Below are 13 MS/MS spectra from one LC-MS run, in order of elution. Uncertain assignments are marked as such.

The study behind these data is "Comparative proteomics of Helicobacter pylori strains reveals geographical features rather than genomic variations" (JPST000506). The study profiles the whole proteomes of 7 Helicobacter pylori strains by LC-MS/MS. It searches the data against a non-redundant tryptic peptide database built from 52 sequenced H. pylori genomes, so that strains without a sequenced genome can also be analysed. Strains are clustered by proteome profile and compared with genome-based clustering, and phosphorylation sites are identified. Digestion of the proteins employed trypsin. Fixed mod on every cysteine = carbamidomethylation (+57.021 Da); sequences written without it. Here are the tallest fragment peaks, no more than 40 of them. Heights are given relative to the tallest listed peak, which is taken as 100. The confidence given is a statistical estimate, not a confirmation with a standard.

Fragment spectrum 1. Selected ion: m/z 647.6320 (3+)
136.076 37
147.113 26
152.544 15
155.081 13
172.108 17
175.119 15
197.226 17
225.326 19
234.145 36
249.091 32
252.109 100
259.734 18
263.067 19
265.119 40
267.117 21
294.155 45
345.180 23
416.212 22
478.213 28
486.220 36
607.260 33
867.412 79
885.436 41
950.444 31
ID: HNPHNVEVM[Oxidation]FLEDESK
How sure: strong, 90%
Ion assignments: 252.109 = b2, 867.412 = y7, 234.145 = y2, 486.220 = b4, 607.260 = y5, 950.444 = y8-CH4SO, 478.213 = y4, 147.113 = y1, 345.180 = y3-H2O

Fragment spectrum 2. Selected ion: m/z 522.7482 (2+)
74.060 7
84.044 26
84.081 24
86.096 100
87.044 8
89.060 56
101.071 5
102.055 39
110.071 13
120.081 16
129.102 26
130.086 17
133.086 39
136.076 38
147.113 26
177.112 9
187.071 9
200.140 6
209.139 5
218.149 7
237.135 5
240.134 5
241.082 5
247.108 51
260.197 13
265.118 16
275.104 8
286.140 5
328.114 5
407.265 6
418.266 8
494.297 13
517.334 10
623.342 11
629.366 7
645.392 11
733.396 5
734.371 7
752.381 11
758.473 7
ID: EYEESFLK
How sure: very strong, 99%
Ion assignments: 86.096 = immonium L/I, 102.055 = a1, 136.076 = immonium Y, 129.102 = y1-H2O, 84.044 = immonium E-H2O, 147.113 = y1, 84.081 = immonium K-NH3, 130.086 = y1-NH3, 120.081 = immonium F, 265.118 = a2, 494.297 = y4, 260.197 = y2, 752.381 = y6, 623.342 = y5, 275.104 = b2-H2O, 734.371 = y6-H2O, 407.265 = y3
Probable co-eluting peptide: EGVIQVSLAK (2+), giving 187.071 = b2, 218.149 = y2, 286.140 = b3, 418.266 = y4, 517.334 = y5, 645.392 = y6, 758.473 = y7

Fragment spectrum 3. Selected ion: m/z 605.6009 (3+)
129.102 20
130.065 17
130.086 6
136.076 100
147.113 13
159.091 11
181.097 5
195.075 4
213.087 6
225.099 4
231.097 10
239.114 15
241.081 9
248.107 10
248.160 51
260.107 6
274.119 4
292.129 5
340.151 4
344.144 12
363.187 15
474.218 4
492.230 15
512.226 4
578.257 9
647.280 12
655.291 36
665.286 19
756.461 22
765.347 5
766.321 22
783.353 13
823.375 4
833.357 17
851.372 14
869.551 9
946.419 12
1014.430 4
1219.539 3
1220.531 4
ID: EEVTHSWYQYEDTK
How sure: very strong, 99%
Ion assignments: 136.076 = immonium Y, 248.160 = y2, 655.291 = y5, 766.321 = y6-NH3, 129.102 = y1-H2O, 665.286 = b6-H2O, 239.114 = internal-TH, 363.187 = y3, 492.230 = y4, 851.372 = b7-H2O, 147.113 = y1, 783.353 = y6, 946.419 = y7, 159.091 = immonium W, 231.097 = a2, 241.081 = b2-H2O, 578.257 = b5-H2O, 130.086 = y1-NH3, 292.129 = internal-YQ, 765.347 = y6-H2O, 225.099 = internal-HS, 512.226 = internal-THSW, 474.218 = y4-H2O, 1014.430 = b8-H2O, 340.151 = b3-H2O, 274.119 = internal-SW

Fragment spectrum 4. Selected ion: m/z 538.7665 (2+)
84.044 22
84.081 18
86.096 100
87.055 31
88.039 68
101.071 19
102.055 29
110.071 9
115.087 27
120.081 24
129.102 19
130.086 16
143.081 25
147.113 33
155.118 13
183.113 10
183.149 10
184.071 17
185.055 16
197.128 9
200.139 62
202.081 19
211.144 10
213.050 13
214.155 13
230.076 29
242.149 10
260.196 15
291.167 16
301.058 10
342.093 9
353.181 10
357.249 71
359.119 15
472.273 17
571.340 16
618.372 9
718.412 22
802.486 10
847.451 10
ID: NDEFVDPLK
How sure: very strong, 99%
Ion assignments: 86.096 = immonium L/I, 357.249 = y3, 88.039 = immonium D, 147.113 = y1, 87.055 = a1, 230.076 = b2, 102.055 = immonium E, 120.081 = immonium F, 718.412 = y6, 84.044 = immonium E-H2O, 202.081 = a2, 129.102 = y1-H2O, 84.081 = immonium K-NH3, 472.273 = y4, 130.086 = y1-NH3, 571.340 = y5, 260.196 = y2, 359.119 = b3, 213.050 = b2-NH3, 847.451 = y7, 183.149 = internal-PL-CO, 211.144 = internal-PL, 342.093 = b3-NH3

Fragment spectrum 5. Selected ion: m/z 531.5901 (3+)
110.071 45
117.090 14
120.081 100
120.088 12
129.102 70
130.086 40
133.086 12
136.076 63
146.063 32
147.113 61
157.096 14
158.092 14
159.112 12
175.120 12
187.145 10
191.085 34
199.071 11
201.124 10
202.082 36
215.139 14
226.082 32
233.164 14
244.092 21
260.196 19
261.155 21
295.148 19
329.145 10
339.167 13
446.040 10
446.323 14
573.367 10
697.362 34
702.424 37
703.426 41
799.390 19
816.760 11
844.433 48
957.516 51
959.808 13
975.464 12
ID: MSNATMLFGHIENK
How sure: strong, 90%
Ion assignments: 120.081 = immonium F, 129.102 = y1-H2O, 147.113 = y1, 957.516 = y8, 844.433 = y7, 110.071 = immonium H, 130.086 = y1-NH3, 202.082 = internal-SN, 697.362 = y6, 191.085 = a2, 226.082 = internal-EN-H2O, 244.092 = internal-EN, 261.155 = y2

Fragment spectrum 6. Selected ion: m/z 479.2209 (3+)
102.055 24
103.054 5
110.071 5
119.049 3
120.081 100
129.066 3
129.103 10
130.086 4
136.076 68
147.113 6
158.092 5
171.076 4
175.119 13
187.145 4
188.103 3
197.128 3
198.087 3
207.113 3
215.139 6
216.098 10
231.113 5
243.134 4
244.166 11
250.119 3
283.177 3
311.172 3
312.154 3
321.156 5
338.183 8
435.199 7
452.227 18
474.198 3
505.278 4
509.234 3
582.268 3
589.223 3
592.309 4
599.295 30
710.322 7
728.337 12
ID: NTLESYEFNYR
How sure: very strong, 99%
Ion assignments: 120.081 = immonium F, 136.076 = immonium Y, 599.295 = y4, 102.055 = immonium E, 452.227 = y3, 175.119 = y1, 728.337 = y5, 216.098 = b2, 338.183 = y2, 435.199 = y3-NH3, 710.322 = y5-H2O, 215.139 = internal-TL, 321.156 = y2-NH3, 158.092 = y1-NH3, 243.134 = internal-LE, 187.145 = internal-TL-CO, 188.103 = a2, 312.154 = b3-NH3, 582.268 = y4-NH3, 198.087 = b2-H2O, 311.172 = b3-H2O, 197.128 = internal-TL-H2O

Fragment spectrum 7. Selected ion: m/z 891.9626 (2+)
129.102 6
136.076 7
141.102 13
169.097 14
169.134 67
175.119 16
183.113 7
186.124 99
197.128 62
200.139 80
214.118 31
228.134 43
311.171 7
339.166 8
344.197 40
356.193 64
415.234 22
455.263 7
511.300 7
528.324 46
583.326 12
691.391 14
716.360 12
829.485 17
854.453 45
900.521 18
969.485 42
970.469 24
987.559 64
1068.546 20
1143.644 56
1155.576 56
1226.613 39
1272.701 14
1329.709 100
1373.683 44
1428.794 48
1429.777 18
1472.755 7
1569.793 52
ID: NVPVFASVDYYPQRK
How sure: very strong, 99%
Ion assignments: 186.124 = a2, 1155.576 = y9, 1569.793 = y13, 528.324 = y4, 854.453 = y6, 1373.683 = y11, 969.485 = y7, 344.197 = internal-PVF, 1226.613 = y10, 214.118 = b2, 415.234 = internal-PVFA, 1068.546 = y8, 691.391 = y5, 311.171 = b3, 1472.755 = y12, 511.300 = y4-NH3, 136.076 = immonium Y, 129.102 = y1-H2O

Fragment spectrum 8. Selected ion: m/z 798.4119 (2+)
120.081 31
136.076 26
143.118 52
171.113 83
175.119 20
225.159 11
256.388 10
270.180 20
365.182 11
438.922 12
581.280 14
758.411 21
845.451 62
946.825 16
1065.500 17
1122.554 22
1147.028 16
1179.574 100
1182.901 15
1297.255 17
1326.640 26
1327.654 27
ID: AVVFGGGYSAQAEALR
How sure: strong, 90%
Ion assignments: 1179.574 = y12, 171.113 = b2, 845.451 = y8, 143.118 = a2, 120.081 = immonium F, 1327.654 = y13 isotope, 1326.640 = y13, 136.076 = immonium Y, 1122.554 = y11, 758.411 = y7, 175.119 = y1, 270.180 = b3, 581.280 = y12-H2O 2+

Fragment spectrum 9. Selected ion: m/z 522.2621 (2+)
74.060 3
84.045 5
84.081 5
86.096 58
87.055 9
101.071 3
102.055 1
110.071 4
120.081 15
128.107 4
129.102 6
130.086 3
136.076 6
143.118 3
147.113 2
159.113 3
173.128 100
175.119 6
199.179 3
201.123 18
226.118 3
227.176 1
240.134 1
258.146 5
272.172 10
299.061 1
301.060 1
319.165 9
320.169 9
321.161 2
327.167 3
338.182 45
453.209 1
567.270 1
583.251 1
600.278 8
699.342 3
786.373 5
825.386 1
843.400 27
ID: SLGSVFDYR
How sure: very strong, 99%
Ion assignments: 173.128 = a2, 86.096 = immonium L/I, 338.182 = y2, 843.400 = y7, 201.123 = b2, 120.081 = immonium F, 320.169 = y2-H2O, 600.278 = y4, 136.076 = immonium Y, 175.119 = y1, 258.146 = b3, 786.373 = y6, 699.342 = y5, 327.167 = b4-H2O, 583.251 = y4-NH3, 240.134 = b3-H2O, 825.386 = y7-H2O, 453.209 = y3

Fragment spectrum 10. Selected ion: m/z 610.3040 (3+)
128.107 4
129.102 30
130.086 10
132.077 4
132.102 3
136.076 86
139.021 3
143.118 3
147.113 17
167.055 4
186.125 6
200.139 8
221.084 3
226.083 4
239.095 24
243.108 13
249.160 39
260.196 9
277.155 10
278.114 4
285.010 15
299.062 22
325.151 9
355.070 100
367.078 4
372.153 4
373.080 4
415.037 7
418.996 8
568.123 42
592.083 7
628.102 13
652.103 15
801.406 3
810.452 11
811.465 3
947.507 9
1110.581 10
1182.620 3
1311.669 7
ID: IYNQEAYHFQQFLK
How sure: strong, 90%
Ion assignments: 136.076 = immonium Y, 249.160 = a2, 129.102 = y1-H2O, 147.113 = y1, 810.452 = y6, 130.086 = y1-NH3, 277.155 = b2, 1110.581 = y8, 260.196 = y2, 947.507 = y7, 372.153 = internal-NQE

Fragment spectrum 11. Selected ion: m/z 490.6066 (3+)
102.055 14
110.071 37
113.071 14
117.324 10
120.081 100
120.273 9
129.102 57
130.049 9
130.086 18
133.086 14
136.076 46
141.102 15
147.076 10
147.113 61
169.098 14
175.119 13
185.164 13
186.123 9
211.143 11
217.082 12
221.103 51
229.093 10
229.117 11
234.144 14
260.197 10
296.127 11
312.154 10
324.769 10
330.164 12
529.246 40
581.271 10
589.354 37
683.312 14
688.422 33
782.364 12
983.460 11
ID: APLSCPGVVLDTLK
How sure: very strong, 99%
Ion assignments: 147.113 = y1, 129.102 = y1-H2O, 529.246 = b5, 589.354 = y5, 688.422 = y6, 130.086 = y1-NH3, 141.102 = a2, 169.098 = b2, 683.312 = b7, 330.164 = internal-LDT, 260.197 = y2, 312.154 = internal-LDT-H2O

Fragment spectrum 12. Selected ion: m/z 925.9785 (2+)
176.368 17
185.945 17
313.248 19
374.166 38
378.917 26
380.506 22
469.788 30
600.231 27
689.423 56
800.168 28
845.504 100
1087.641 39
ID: SANTFNEEIGVSGVVLSK
How sure: weak, 60%
Close rivals: other, weak, 40%
Ion assignments: 845.504 = y9, 689.423 = y7, 1087.641 = y11, 374.166 = b4

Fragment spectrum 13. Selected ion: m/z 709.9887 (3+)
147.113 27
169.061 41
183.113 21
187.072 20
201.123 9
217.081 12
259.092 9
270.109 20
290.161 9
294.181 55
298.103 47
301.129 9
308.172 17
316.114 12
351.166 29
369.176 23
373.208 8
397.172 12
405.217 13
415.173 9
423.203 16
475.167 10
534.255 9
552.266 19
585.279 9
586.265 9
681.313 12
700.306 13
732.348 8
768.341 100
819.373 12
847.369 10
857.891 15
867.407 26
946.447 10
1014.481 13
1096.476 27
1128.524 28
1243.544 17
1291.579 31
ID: EGEVDGLHYNFVSEEEFK
How sure: very strong, 99%
Ion assignments: 768.341 = y6, 294.181 = y2, 298.103 = b3-H2O, 169.061 = b2-H2O, 1291.579 = y10, 1128.524 = y9, 1096.476 = b10-H2O, 147.113 = y1, 867.407 = y7, 187.072 = b2, 552.266 = y4, 308.172 = internal-GLH, 1243.544 = b11-H2O, 405.217 = y3-H2O, 1014.481 = y8, 397.172 = b4-H2O, 819.373 = b8-H2O, 316.114 = b3, 217.081 = internal-SE, 681.313 = y5, 475.167 = internal-SEEE, 415.173 = internal-HYN, 259.092 = internal-EE, 534.255 = y4-H2O, 301.129 = internal-HY